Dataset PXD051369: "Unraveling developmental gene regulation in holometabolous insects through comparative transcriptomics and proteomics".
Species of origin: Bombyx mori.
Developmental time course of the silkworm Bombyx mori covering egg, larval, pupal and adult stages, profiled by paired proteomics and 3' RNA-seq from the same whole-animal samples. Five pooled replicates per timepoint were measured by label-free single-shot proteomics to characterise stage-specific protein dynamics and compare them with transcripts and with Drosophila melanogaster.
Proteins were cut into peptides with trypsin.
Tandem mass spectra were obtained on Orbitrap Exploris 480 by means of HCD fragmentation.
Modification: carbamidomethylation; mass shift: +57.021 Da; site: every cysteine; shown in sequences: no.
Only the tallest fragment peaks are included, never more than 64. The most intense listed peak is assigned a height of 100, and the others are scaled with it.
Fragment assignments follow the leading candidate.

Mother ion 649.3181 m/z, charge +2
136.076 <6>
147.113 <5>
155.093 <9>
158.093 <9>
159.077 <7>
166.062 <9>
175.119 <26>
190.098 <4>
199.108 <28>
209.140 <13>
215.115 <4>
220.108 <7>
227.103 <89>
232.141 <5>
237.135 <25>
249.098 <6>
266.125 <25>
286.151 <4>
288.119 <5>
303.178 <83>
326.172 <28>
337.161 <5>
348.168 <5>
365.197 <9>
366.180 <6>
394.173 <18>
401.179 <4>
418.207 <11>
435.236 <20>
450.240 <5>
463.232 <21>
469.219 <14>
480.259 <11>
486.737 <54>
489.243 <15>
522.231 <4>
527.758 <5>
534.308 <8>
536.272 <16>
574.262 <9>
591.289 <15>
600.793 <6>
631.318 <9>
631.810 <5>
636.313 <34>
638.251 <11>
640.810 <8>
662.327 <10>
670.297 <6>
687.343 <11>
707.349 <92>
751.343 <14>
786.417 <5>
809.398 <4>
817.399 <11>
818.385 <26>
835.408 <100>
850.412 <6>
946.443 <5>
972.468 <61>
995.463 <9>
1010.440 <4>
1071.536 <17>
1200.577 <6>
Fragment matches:
175.119,y1
232.141,y2
303.178,y3
418.207,y4
489.243,y5
636.313,y6
707.349,y7
835.408,y8
972.468,y9
486.737,y9²⁺
1071.536,y10
536.272,y10²⁺
1200.577,y11
600.793,y11²⁺
227.103,b2
326.172,b3
463.232,b4
591.289,b5
662.327,b6
809.398,b7
995.463,b9
158.093,y1-NH3
215.115,y2-NH3
286.151,y3-NH3
401.179,y4-NH3
817.399,y8-H2O
818.385,y8-NH3
527.758,y10-NH3²⁺
574.262,b5-NH3
199.108,a2
435.236,a4
640.810,prec-NH3²⁺
209.140,VH-CO internal
237.135,VH internal
266.125,HQ internal
337.161,HQA internal
348.168,EVH-H2O internal
365.197,VHQ internal
366.180,EVH internal
Best candidate: PEVHQAFADAGR
Probability correct: 0.99
Modifications: none
Molecular formula: C56H84N18O18
Calculated monoisotopic mass: 1296.6211 Da
Error: +0.4 ppm
Share of listed intensity explained: 83%
Cleavages seen: 11 of 11
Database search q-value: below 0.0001
Measured neutral mass: 1296.622 Da